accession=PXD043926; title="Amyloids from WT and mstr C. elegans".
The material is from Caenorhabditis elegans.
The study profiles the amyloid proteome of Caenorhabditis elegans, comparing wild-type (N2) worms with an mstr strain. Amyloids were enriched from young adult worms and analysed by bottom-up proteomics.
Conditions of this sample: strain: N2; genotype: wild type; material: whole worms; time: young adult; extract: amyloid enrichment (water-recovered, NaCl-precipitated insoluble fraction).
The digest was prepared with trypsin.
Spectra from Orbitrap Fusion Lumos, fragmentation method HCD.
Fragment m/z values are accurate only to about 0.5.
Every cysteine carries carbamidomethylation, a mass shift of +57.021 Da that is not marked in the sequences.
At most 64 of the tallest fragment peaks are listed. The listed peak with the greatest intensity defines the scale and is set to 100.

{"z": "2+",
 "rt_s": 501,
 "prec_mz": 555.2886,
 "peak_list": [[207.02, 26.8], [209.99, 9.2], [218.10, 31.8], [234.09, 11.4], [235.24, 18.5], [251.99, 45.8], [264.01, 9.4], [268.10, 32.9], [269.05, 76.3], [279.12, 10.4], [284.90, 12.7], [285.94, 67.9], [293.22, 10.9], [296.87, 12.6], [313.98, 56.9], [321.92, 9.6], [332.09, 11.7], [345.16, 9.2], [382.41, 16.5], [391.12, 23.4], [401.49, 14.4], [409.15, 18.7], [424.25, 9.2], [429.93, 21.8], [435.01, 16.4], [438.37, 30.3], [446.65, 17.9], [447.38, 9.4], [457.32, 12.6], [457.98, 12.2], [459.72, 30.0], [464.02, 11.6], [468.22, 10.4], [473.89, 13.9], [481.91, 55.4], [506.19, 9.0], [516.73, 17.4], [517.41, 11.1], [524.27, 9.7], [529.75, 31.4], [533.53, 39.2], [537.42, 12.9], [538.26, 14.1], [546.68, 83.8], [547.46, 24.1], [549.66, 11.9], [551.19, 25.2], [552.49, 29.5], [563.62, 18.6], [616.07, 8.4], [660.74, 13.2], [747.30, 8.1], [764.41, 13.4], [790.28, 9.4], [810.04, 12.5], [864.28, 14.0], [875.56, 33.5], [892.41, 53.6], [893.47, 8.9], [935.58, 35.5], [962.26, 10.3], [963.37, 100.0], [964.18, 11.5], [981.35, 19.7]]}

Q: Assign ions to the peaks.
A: 963.37 is b10 | 546.68 is p-H2O 2+ | 481.91 is y10 2+ | 892.41 is b9 | 875.56 is y9 | 218.10 is y2 | 438.37 is y9 2+ | 207.02 is a2 | 235.24 is b2 | 764.41 is b8 | 964.18 is b10 isotope | 893.47 is b9 isotope | 747.30 is b8-NH3

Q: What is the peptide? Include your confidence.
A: {"FSATRGGSQAK": "95%"}

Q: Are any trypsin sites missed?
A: Cleavage did not occur after R5; the total is 1.

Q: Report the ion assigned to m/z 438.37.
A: Assignment for m/z 438.37: y9 2+, i.e. the last 9 residues (ATRGGSQAK), charge 2+.

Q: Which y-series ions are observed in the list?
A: y2, y9 and y10.